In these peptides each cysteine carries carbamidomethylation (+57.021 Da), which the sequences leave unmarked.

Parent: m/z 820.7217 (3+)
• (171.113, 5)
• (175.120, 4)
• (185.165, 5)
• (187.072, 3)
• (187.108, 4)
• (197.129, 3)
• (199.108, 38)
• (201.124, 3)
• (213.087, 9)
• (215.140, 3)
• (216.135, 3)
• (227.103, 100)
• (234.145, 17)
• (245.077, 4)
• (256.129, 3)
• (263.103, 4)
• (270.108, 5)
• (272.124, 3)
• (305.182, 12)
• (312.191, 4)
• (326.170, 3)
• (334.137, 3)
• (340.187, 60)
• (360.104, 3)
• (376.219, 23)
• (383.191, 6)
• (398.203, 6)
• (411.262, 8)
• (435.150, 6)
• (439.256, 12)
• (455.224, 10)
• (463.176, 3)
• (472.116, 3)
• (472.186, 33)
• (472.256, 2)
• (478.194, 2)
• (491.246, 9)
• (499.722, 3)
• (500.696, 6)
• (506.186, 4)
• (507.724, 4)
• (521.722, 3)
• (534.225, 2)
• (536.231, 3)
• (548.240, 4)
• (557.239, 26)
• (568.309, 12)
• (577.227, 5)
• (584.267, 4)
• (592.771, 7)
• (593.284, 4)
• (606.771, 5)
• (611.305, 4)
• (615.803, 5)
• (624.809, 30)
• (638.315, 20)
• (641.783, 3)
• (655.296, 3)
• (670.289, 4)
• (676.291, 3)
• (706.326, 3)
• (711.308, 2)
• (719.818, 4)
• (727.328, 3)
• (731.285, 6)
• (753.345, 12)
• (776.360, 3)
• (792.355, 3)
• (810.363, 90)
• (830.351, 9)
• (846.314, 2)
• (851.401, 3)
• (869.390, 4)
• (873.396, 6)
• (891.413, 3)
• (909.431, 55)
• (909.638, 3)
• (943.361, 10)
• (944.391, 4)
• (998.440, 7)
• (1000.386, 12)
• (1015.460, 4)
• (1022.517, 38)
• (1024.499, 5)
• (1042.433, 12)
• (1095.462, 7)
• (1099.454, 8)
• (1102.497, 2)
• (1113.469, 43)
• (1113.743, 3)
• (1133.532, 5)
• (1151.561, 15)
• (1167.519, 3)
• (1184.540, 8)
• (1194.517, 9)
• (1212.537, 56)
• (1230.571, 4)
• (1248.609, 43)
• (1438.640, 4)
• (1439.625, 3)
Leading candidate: LGPDGKGEDEDVPELVGDFDAASK, high, 99%
Modified residues: none
Formula: C105H162N26O42
Theoretical neutral mass: 2459.1340 Da
Mass error: +3.8 ppm
Intensity explained: 79%
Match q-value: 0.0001
Protein match: Transcription factor BTF3 homolog (icd-1, Q18885)
Taxon: Caenorhabditis elegans
Precursor neutral mass: 2459.143 Da
Residues whose order the peaks leave open: L1-G2, P3-D4, G5-K6, G7-D9, S23-K24
What each peak is: internal PE (227.103), y8 (810.363), internal PEL (340.187), b12 (1212.537), y9 (909.431), b11 (1113.469), y12 (1248.609), internal PE-28 (199.108), y10 (1022.517), y12^2 (624.809), b11^2 (557.239), y4 (376.219), y6 (638.315), y2 (234.145), y11 (1151.561), y3 (305.182), y7 (753.345), b6 (568.309), internal VPEL (439.256), y9^2 (455.224), y5 (491.246), b12-18 (1194.517), internal PD (213.087), a12 (1184.540), b11-18 (1095.462), b10 (998.440), b4 (383.191), internal GDFD (435.150), internal PDGK (398.203), internal GPD (270.108), y12-18^2 (615.803), b2 (171.113), b12^2 (606.771), b9 (869.390), internal PELVGD (611.305), internal DF (263.103), parent^2 (1230.571), b14^2 (719.818), b14 (1438.640), internal PDGKGE (584.267), internal ED (245.077), internal DED (360.104), internal GE (187.072), y2-18 (216.135), b10^2 (499.722), internal VP (197.129), y9-18 (891.413), b15^2 (776.360), internal VGD (272.124), internal VPE (326.170), y8-18 (792.355), internal FDA (334.137), b13^2 (655.296), b14-17^2 (711.308)

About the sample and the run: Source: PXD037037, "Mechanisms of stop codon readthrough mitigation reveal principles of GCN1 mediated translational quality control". The study's record names Caenorhabditis elegans and Homo sapiens. Proteolysis: trypsin. MS/MS on Q Exactive HF, fragmentation by HCD.